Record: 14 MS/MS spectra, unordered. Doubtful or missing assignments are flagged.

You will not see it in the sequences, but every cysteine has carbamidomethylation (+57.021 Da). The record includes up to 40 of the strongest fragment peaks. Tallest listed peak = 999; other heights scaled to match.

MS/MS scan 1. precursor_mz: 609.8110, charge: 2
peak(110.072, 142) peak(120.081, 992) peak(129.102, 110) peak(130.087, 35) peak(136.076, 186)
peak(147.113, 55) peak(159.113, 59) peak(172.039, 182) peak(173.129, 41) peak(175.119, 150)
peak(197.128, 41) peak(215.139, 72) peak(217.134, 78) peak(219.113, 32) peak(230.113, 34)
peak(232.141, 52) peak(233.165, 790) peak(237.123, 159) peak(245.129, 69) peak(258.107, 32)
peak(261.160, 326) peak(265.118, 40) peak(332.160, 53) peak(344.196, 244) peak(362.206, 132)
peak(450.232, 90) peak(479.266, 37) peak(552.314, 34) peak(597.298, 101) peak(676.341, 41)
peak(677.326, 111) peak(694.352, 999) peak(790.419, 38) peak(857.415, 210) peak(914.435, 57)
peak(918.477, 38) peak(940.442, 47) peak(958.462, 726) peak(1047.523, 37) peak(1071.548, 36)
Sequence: FITYPFSSTR
Estimated probability: 98%
PTMs: none; Share of listed intensity explained: 84%; Taxon: Spodoptera frugiperda
Explained peaks:
immonium F: 120.081
immonium Y: 136.076
y1: 175.119
int(IT-H2O): 197.128
int(IT): 215.139
int(PF-CO): 217.134
a2: 233.165
int(TY-CO): 237.123
int(PF): 245.129
b2: 261.160
int(TY): 265.118
int(PFS): 332.160
b3-H2O: 344.196
b3: 362.206
y4: 450.232
y5: 597.298
y6-H2O: 676.341
y6-NH3: 677.326
y6: 694.352
y7: 857.415
y8: 958.462
y9: 1071.548

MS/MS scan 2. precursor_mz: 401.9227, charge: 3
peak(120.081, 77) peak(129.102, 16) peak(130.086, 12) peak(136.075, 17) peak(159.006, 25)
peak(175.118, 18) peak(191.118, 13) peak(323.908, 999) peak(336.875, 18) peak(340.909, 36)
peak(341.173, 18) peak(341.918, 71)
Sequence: no peptide assigned

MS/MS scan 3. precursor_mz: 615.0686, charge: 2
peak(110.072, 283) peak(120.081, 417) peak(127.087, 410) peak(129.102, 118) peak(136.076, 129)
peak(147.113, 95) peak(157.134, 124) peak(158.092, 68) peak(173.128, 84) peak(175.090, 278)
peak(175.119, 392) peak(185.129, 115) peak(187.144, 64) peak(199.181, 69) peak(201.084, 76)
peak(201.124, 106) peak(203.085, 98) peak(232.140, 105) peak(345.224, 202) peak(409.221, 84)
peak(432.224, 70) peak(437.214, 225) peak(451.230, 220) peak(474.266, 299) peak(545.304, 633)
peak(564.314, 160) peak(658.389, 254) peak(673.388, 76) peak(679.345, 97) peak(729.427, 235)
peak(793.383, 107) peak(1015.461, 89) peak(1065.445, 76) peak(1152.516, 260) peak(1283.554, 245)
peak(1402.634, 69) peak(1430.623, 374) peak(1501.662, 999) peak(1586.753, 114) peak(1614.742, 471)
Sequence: not identified

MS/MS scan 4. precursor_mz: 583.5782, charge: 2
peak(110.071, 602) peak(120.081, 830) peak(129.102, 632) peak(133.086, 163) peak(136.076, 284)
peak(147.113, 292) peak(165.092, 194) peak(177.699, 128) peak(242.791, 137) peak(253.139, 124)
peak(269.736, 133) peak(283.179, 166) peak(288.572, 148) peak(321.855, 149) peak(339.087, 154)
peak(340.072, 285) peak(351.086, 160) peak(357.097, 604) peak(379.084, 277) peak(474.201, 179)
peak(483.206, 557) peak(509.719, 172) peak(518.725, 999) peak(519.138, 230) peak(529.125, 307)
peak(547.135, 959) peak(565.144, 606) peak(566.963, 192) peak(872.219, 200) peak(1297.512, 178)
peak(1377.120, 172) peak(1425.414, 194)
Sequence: none found

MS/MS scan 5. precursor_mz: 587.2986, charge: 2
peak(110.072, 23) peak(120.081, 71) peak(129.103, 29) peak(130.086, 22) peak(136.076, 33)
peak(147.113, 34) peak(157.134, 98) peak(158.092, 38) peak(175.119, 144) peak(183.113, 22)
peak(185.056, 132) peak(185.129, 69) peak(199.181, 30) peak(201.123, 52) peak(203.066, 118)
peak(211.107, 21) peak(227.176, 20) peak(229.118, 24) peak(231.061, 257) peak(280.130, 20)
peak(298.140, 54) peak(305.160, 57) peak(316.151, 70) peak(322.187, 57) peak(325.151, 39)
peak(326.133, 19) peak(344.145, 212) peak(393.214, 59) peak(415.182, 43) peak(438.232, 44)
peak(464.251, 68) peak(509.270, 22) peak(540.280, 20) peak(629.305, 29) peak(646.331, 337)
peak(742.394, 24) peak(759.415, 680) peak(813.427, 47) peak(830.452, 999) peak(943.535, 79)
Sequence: DDLLYELHR
Estimated probability: 35%
Explained peaks:
immonium H: 110.072
immonium Y: 136.076
y1-NH3: 158.092
y1: 175.119
int(LL-CO): 199.181
int(DL-CO): 201.123
a2: 203.066
int(LL): 227.176
int(DL): 229.118
b2: 231.061
a3: 316.151
b3-H2O: 326.133
b3: 344.145
y6-NH3: 813.427
y6: 830.452
y7: 943.535

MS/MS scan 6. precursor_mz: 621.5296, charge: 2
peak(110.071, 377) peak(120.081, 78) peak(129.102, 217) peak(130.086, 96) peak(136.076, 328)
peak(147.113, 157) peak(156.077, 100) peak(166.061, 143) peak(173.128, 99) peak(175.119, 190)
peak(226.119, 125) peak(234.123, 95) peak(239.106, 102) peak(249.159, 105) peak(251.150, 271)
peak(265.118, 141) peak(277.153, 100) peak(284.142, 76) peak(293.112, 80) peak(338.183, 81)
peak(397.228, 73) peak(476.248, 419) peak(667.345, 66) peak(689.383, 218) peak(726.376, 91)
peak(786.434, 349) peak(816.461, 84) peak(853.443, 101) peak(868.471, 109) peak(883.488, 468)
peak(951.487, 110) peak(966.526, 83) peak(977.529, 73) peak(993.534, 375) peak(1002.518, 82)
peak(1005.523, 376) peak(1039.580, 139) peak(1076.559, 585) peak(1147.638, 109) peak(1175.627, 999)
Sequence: no peptide assigned

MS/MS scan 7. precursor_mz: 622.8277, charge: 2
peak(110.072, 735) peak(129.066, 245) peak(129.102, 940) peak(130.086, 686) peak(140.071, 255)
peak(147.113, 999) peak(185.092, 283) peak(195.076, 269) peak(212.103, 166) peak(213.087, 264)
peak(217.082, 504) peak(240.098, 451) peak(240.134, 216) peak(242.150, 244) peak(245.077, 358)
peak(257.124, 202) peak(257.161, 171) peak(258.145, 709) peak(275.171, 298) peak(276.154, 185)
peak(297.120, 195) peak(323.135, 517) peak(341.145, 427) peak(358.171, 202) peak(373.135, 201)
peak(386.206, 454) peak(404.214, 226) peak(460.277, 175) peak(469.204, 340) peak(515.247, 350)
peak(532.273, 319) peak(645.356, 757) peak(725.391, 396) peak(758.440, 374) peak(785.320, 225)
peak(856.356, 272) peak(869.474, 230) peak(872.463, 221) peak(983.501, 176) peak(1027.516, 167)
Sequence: ETQQILQEQK
Estimated probability: 99%
PTMs: none; Share of listed intensity explained: 57%
Explained peaks:
y1-H2O: 129.102
y1-NH3: 130.086
y1: 147.113
b2-H2O: 213.087
int(QI): 242.150
int(QQ): 257.124
y2-H2O: 257.161
y2-NH3: 258.145
y2: 275.171
b3-H2O: 341.145
int(TQQ): 358.171
y3-H2O: 386.206
y3: 404.214
b4-H2O: 469.204
y4-NH3: 515.247
y4: 532.273
y5: 645.356
y6: 758.440
y7-NH3: 869.474

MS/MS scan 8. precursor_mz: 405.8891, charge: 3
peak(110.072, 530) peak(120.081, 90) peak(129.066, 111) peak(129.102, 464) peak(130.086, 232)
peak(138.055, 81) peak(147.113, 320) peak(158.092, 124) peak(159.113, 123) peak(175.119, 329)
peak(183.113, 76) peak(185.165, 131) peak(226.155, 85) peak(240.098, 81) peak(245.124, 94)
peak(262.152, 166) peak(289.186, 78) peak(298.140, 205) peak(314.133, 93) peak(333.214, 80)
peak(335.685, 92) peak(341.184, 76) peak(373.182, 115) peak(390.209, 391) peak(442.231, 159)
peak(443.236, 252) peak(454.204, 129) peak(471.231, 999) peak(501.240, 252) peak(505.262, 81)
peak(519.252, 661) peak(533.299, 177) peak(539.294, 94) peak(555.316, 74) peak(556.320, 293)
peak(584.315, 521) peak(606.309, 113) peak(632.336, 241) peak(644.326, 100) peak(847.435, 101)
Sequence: KPDTLQEASVK
Estimated probability: 90%
PTMs: none; Share of listed intensity explained: 21%; Taxon: Spodoptera frugiperda
Explained peaks:
y1-H2O: 129.102
y1-NH3: 130.086
y1: 147.113
b2: 226.155
y3: 333.214
b3: 341.184
b4: 442.231
y5: 533.299
b5: 555.316
y6-NH3: 644.326
Probable second peptide in the scan: QRGEILEQSR (3+, m/z 405.89): y1 175.119, y2 262.152, y3 390.209, b4 471.231, y4 519.252, b5 584.315, y5 632.336

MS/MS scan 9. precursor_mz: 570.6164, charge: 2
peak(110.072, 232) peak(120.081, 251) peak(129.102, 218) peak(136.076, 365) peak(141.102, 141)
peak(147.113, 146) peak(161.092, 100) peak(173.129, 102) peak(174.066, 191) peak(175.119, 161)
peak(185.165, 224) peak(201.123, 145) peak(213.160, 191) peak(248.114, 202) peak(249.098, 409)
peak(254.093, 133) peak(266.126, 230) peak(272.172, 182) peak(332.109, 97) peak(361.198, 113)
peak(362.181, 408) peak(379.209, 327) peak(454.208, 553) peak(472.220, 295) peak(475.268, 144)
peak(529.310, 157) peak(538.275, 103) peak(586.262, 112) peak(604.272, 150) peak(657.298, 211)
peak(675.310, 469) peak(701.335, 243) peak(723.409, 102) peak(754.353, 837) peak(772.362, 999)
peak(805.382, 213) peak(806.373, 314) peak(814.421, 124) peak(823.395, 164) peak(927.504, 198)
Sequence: no reliable match

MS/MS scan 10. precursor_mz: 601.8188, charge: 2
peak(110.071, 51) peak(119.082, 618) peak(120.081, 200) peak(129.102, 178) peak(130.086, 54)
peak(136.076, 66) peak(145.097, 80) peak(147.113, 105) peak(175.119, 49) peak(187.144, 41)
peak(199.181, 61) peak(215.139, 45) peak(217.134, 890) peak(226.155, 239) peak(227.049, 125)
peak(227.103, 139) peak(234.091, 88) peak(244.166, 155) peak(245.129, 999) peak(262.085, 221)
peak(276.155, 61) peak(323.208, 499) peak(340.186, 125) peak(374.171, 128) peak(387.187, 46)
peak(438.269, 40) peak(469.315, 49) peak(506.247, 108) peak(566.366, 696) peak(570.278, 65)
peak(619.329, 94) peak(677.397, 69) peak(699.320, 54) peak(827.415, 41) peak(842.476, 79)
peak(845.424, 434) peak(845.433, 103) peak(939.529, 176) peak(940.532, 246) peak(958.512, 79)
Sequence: PFIPELTEEK
Estimated probability: 90%
PTMs: none; Share of listed intensity explained: 49%
Explained peaks:
immonium F: 120.081
y1-H2O: 129.102
y1-NH3: 130.086
y1: 147.113
int(LT-CO): 187.144
int(LT): 215.139
a2: 217.134
int(PE): 227.103
b2: 245.129
y2: 276.155
int(IPE): 340.186
y3-H2O: 387.187
y4: 506.247
int(PELTE): 570.278
y5: 619.329
int(PELTEE): 699.320
y7-H2O: 827.415
y7: 845.424
y8: 958.512

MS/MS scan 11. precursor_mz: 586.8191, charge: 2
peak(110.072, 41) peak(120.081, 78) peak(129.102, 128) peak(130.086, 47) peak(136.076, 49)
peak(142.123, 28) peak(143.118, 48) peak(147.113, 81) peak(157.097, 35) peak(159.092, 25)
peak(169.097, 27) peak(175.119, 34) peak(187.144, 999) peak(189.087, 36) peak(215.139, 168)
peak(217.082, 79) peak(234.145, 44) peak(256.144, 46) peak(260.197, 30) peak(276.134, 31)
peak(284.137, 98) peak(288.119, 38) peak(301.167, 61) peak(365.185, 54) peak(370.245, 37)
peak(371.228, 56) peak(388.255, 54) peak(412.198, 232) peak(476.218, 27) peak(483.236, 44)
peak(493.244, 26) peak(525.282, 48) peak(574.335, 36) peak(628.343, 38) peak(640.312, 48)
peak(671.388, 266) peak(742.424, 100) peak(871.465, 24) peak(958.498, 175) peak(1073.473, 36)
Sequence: TLSEAPWQLK
Estimated probability: 99%
PTMs: none; Share of listed intensity explained: 81%
Explained peaks:
y1-H2O: 129.102
y1-NH3: 130.086
y1: 147.113
immonium W: 159.092
int(AP): 169.097
a2: 187.144
int(SE-CO): 189.087
b2: 215.139
int(SE): 217.082
int(PW-CO): 256.144
y2: 260.197
int(PW): 284.137
int(SEA): 288.119
y3-H2O: 370.245
y3-NH3: 371.228
y3: 388.255
int(PWQ): 412.198
int(APWQ): 483.236
int(PWQL): 525.282
y4: 574.335
y5: 671.388
y6: 742.424
y7: 871.465
y8: 958.498

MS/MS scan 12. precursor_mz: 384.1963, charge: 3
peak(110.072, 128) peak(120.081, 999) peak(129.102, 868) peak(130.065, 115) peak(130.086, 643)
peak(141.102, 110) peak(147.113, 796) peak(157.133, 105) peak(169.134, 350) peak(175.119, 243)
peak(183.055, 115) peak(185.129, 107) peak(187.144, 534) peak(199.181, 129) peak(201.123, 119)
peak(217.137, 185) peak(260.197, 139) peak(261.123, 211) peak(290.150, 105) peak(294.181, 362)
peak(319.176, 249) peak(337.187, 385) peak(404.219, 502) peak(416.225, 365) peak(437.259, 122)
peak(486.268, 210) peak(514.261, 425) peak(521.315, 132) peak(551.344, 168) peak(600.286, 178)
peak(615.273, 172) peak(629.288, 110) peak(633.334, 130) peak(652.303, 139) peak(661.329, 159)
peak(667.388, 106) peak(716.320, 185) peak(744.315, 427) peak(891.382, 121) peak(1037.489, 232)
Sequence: IDDIRDEFK
Estimated probability: 90%
PTMs: none; Share of listed intensity explained: 45%
Explained peaks:
immonium F: 120.081
y1-H2O: 129.102
y1-NH3: 130.086
y1: 147.113
a2: 201.123
y2: 294.181
y6(2+): 404.219
int(IRDE): 514.261
y8: 1037.489

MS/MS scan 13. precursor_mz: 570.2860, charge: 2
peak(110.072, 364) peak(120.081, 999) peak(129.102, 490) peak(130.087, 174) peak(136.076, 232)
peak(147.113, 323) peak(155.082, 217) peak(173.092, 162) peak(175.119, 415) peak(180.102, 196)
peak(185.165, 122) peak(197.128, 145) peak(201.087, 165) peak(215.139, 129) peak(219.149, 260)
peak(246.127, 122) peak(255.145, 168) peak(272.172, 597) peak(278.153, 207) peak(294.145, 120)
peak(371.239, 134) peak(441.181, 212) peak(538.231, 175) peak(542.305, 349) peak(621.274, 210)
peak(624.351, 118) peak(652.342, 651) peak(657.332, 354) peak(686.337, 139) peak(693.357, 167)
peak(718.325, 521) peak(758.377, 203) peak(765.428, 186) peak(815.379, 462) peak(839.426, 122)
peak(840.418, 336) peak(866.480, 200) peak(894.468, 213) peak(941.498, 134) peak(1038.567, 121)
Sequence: no peptide assigned

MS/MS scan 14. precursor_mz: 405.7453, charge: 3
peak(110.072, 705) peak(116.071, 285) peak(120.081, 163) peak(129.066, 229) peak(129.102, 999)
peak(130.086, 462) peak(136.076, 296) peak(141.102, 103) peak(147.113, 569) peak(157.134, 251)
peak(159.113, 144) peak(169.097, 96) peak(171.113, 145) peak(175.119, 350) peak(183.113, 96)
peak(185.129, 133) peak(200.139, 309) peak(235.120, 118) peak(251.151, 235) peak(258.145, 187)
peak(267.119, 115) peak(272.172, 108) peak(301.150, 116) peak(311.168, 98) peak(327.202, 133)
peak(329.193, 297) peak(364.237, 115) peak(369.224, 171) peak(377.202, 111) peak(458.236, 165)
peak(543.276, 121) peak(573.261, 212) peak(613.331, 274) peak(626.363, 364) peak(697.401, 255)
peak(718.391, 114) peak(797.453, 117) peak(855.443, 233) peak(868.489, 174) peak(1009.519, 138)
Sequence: no peptide assigned

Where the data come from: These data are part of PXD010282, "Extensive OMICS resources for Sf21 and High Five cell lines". Species in the dataset: Spodoptera frugiperda and Trichoplusia ni. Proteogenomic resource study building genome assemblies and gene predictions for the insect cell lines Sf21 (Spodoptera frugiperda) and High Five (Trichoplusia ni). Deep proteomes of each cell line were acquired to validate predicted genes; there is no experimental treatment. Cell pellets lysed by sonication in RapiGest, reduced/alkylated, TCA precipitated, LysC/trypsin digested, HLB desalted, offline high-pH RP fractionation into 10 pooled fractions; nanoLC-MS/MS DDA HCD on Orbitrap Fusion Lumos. Protein cleavage by trypsin. Fragments with a clear isotope pattern were recalculated as singly charged ions.